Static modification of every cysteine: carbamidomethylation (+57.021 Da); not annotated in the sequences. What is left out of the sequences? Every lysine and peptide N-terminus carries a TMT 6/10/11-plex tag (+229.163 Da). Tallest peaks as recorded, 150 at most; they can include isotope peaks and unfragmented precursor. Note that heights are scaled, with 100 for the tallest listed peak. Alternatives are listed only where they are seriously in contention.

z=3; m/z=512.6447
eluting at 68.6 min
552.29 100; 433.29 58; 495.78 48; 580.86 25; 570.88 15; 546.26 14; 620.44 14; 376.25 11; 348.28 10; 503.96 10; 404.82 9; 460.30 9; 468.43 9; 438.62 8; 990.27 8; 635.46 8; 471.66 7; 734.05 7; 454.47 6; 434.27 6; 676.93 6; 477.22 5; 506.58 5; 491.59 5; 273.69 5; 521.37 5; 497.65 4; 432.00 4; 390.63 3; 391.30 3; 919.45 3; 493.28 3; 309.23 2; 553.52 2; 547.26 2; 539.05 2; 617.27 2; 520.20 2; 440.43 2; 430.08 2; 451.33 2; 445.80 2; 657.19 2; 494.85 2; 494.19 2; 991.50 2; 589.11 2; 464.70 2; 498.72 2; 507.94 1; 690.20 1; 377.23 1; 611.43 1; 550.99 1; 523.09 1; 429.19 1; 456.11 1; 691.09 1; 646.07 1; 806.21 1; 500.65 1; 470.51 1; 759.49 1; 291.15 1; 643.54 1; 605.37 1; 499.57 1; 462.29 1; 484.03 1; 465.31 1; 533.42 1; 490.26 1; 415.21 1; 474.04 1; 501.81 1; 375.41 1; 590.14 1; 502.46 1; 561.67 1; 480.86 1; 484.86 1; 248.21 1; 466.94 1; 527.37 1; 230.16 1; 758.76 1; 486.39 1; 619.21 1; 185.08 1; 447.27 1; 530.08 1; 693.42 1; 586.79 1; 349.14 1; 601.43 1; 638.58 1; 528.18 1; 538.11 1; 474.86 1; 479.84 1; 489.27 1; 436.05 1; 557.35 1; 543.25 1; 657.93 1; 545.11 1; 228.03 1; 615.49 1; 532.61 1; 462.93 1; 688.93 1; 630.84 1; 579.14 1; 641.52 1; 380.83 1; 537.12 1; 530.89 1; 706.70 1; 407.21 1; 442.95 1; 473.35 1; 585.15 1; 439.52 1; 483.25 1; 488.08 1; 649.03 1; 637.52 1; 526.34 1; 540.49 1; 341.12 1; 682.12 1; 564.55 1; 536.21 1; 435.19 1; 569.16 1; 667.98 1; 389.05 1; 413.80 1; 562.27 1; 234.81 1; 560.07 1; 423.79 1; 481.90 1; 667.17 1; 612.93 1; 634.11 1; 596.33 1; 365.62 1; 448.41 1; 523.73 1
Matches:
  LNYEGLAIGK - 99%
Molecular formula: C65[13C]8H120N14[15N]2O19
Calculated monoisotopic mass: 1534.9125 Da
Precursor error: -0.1 ppm
Intensity explained: 56%
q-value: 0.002
From protein: Protein angel homolog 2 (Angel2, Q8K1C0)
Measured neutral mass: 1534.912 Da
Order taken from the database: L1-Y3, E4-L6
Explained peaks: 552.29 [b8++], 433.29 [y2], 495.78 [b7++], 580.86 [b9++], 546.26 [y3], 620.44 [b3], 376.25 [y1], 460.30 [b6++], 434.27 [y2 M+1], 273.69 [y3++], 919.45 [b6], 309.23 [y4++], 547.26 [y3 M+1], 617.27 [y4], 451.33 [b6-H2O++], 377.23 [y1 M+1]

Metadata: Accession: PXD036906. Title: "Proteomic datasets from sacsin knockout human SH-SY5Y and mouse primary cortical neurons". In terms of species, the sample is from Mus musculus. Cleaved with trypsin. Dissociation method: CID. The fragment scans are low resolution (about ±0.5 m/z).